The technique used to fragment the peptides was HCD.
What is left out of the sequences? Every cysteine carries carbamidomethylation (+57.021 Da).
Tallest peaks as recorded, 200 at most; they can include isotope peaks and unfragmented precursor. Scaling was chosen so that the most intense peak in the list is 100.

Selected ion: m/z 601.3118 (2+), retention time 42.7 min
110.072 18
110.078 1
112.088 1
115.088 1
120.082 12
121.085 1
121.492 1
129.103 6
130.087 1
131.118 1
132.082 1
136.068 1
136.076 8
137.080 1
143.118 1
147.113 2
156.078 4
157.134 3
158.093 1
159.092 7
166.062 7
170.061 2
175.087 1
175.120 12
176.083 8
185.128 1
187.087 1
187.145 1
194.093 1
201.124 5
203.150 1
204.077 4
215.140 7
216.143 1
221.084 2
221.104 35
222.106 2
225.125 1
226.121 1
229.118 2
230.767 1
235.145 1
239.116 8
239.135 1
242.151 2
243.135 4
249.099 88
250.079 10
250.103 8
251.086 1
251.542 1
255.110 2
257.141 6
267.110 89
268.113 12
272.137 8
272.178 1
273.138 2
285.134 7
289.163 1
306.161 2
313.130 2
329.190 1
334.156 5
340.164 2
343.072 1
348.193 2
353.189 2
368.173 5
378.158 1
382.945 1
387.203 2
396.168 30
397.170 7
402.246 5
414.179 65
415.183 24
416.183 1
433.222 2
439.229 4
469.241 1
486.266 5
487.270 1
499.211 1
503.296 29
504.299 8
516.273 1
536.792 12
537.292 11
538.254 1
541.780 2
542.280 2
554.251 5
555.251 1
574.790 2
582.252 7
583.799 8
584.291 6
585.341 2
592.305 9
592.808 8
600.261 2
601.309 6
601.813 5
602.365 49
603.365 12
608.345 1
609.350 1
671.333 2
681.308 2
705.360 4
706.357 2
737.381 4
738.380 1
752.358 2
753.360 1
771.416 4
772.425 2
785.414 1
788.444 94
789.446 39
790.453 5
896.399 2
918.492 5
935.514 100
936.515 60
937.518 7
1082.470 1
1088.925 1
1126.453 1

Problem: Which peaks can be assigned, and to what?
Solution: y1 (175.120), y2 (289.163), y3 (402.246), y4 (503.296), y6 (788.444), y7 (935.514), y8^2 (536.792), b2 (267.110), b3 (414.179), y1-NH3 (158.093), y2-NH3 (272.137), y4-NH3 (486.266), y5-NH3 (585.341), y6-NH3 (771.416), y7-NH3 (918.492), b2-H2O (249.099), b3-H2O (396.168), b4-H2O (582.252), a2 (239.116), p-H2O^2 (592.305), p^2 (601.309), int TL-CO (187.145), int VT (201.124), int TL (215.140), int HF-CO (257.141), int HF (285.134), int FW-CO (306.161), int FW (334.156), int WVT (387.203), int FWV (433.222), H immonium (110.072), R-NH3 immonium (112.088), F immonium (120.082), W immonium (159.092), F immonium isotope (121.085), int TL isotope (216.143), b2-H2O isotope (250.103), b2 isotope (268.113), y2-NH3 isotope (273.138), b3-H2O isotope (397.170), b3 isotope (415.183), b3 2nd isotope (416.183), y4-NH3 isotope (487.270), y4 isotope (504.299), y8^2 isotope (537.292), p-H2O^2 isotope (592.808), p^2 isotope (601.813), y6-NH3 isotope (772.425), y6 isotope (789.446), y6 2nd isotope (790.453), y7 isotope (936.515), y7 2nd isotope (937.518)

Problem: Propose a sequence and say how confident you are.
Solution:
  EHFWVTLNR (99%)

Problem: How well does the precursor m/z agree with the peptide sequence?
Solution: Expected m/z 601.3093; deviation +4.2 ppm.

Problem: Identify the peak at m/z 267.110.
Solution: The signal at m/z 267.110 is annotated b2: the first 2 residues (EH), charge 1+.

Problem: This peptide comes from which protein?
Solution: N-acetyllactosaminide beta-1,6-N-acetylglucosaminyl-transferase (GCNT2, Q8N0V5), residues 298 to 306.